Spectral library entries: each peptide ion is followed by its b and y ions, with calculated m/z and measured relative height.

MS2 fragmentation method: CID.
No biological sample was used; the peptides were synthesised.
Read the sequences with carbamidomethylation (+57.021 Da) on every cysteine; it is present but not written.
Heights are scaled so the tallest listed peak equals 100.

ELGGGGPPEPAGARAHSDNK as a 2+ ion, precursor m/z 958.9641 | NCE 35
300.155 1 b3
357.177 1 b4
376.183 4 y3
414.198 1 b5
463.215 12 y4
471.220 1 b6
513.757 1 y10^2+
562.284 2 y11^2+
568.273 2 b7
600.274 10 y5
623.812 1 b14^2+
626.805 1 y12^2+
659.331 8 b15^2+
665.325 3 b8
671.311 8 y6
675.331 5 y13^2+
723.858 52 y14^2+
727.860 12 b16^2+
752.369 12 y15^2+
771.376 6 b17^2+
780.879 13 y16^2+
794.368 24 b9
809.390 18 y17^2+
827.412 17 y7
828.890 61 b18^2+
837.901 29 y18^2+
885.911 74 b19^2+
891.421 1 b10
894.443 53 y19^2+
898.449 4 y8
955.470 1 y9
962.458 1 b11
1019.479 1 b12
1026.508 2 y10
1090.516 4 b13
1123.560 100 y11
1246.617 9 b14
1252.603 2 y12
1317.655 10 b15
1349.656 9 y13
1446.708 9 y14
1454.714 23 b16
1503.730 1 y15
1541.745 5 b17
1560.751 2 y16
1617.773 1 y17
1656.772 41 b18
1674.794 1 y18
1770.815 1 b19

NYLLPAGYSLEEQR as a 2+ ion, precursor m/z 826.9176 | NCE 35
278.114 6 b2
303.178 1 y2
391.198 37 b3
432.220 1 y3
491.235 1 y8^2+
504.282 16 b4
526.754 1 y9^2+
561.263 2 y4
575.280 3 y10^2+
601.334 1 b5
631.822 5 y11^2+
672.372 2 b6
674.347 1 y5
688.364 2 y12^2+
729.393 1 b7
761.379 5 y6
769.896 1 y13^2+
892.456 3 b8
924.442 3 y7
979.488 1 b9
981.464 4 y8
1052.501 2 y9
1092.572 1 b10
1149.553 100 y10
1221.615 2 b11
1262.638 11 y11
1350.658 1 b12
1375.722 2 y12
1478.716 1 b13

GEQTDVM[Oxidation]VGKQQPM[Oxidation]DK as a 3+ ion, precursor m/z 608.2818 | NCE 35
187.071 7 b2
262.140 1 y2
315.130 5 b3
381.676 1 y6^2+
409.175 1 y3
416.178 5 b4
445.724 2 y7^2+
474.234 6 y8^2+
506.228 11 y4
523.769 4 y9^2+
531.205 5 b5
531.250 5 b10^2+
595.280 5 b11^2+
630.273 3 b6
634.286 2 y5
646.820 17 y11^2+
659.309 13 b12^2+
704.334 17 y12^2+
754.858 85 y13^2+
762.345 3 y6
777.308 1 b7
781.353 2 b14^2+
818.887 100 y14^2+
838.866 1 b15^2+
876.377 2 b8
883.408 1 y15^2+
933.398 1 b9
1061.493 1 b10
1193.565 1 y10

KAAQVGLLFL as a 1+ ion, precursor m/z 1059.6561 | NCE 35
392.254 1 y3
399.235 2 b4
498.303 11 b5
505.338 1 y4
555.325 3 b6
562.360 1 y5
661.428 2 y6
668.409 29 b7
781.493 86 b8
789.487 2 y7
860.524 2 y8
928.561 100 b9
931.561 1 y9

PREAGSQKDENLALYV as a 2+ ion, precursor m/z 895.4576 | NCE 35
254.161 1 b2
281.150 1 y2
383.204 2 b3
394.234 1 y3
454.241 3 b4
465.271 1 y4
485.241 1 b9^2+
511.262 3 b5
532.785 1 y9^2+
549.762 1 b10^2+
578.355 1 y5
598.294 4 b6
606.784 3 b11^2+
640.330 2 y11^2+
663.326 11 b12^2+
668.841 1 y12^2+
698.844 31 b13^2+
704.359 2 y13^2+
726.353 10 b7
755.386 64 b14^2+
821.440 2 y7
836.918 100 b15^2+
854.448 9 b8
936.467 1 y8
969.475 14 b9
1064.562 2 y9
1098.517 7 b10
1192.621 1 y10
1212.560 5 b11
1279.653 1 y11
1325.644 6 b12
1336.674 1 y12
1396.682 5 b13
1407.711 1 y13
1509.766 2 b14
1536.754 1 y14
1672.829 1 b15
1692.855 1 y15

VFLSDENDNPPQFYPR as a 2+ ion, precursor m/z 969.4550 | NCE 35
272.172 2 y2
360.228 1 b3
435.235 18 y3
447.260 1 b4
562.287 2 b5
567.272 1 y9^2+
582.303 12 y4
624.294 1 y10^2+
691.330 2 b6
710.362 2 y5
746.329 1 y12^2+
789.845 3 y13^2+
805.373 3 b7
807.415 15 y6
846.387 10 y14^2+
904.468 100 y7
919.921 2 y15^2+
920.400 11 b8
1018.510 22 y8
1034.443 33 b9
1131.495 4 b10
1133.537 4 y9
1228.548 1 b11
1247.580 6 y10
1356.607 5 b12
1376.623 4 y11
1491.650 3 y12
1503.675 13 b13
1578.682 3 y13
1666.738 13 b14
1691.766 1 y14
1763.791 1 b15

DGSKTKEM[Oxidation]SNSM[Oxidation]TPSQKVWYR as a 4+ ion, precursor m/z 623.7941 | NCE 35
175.119 2 y1
206.447 5 b6^3+
245.119 1 b5^2+
249.461 1 b7^3+
251.147 1 y5^3+
260.088 4 b3
262.634 1 y3^2+
293.833 1 y6^3+
309.166 1 b6^2+
312.169 7 y4^2+
327.483 1 b9^3+
338.182 19 y2
355.194 3 y8^3+
373.688 4 b7^2+
376.216 14 y5^2+
388.183 8 b4
394.508 2 b11^3+
437.889 6 y10^3+
443.520 3 b12^3+
447.205 8 b8^2+
477.203 7 b13^3+
483.761 8 y7^2+
489.230 16 b5
490.721 13 b9^2+
509.554 2 b14^3+
524.262 100 y3
532.288 71 y8^2+
533.924 11 y13^3+
538.564 9 b15^3+
547.743 18 b10^2+
581.250 44 b16^3+
582.812 48 y9^2+
582.936 48 y14^3+
617.325 5 b6
623.330 1 y4
656.329 35 y10^2+
664.776 10 b12^2+
668.649 18 y16^3+
699.845 62 y11^2+
702.331 46 y17^3+
715.300 31 b13^2+
718.998 18 b19^3+
745.030 52 y18^3+
746.368 12 b7
751.425 82 y5
756.867 41 y12^2+
763.827 13 b14^2+
773.352 25 b20^3+
774.040 25 y19^3+
793.047 18 y20^3+
800.383 42 y13^2+
807.343 9 b15^2+
871.372 29 b16^2+
879.484 18 y6
893.403 3 b8
935.419 13 b17^2+
938.422 4 y15^2+
966.516 10 y7
980.435 2 b9
984.954 2 b18^2+
1002.469 2 y16^2+
1052.993 2 y17^2+
1063.568 20 y8
1094.478 1 b10
1159.525 1 b20^2+
1160.557 1 y19^2+
1164.616 3 y9
1181.510 1 b11
1311.651 1 y10
1328.546 1 b12
1429.593 1 b13
1613.678 1 b15

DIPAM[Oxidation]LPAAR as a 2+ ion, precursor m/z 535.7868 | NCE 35
175.119 1 y1
229.118 1 b2
246.156 1 y2
317.193 1 y3
326.171 1 b3
337.686 1 y6^2+
373.205 1 y7^2+
397.208 1 b4
414.246 2 y4
421.731 100 y8^2+
478.273 1 y9^2+
527.330 2 y5
544.244 1 b5
657.328 1 b6
674.365 1 y6
745.403 1 y7
754.380 1 b7
825.417 1 b8
842.455 6 y8
896.455 1 b9
955.539 1 y9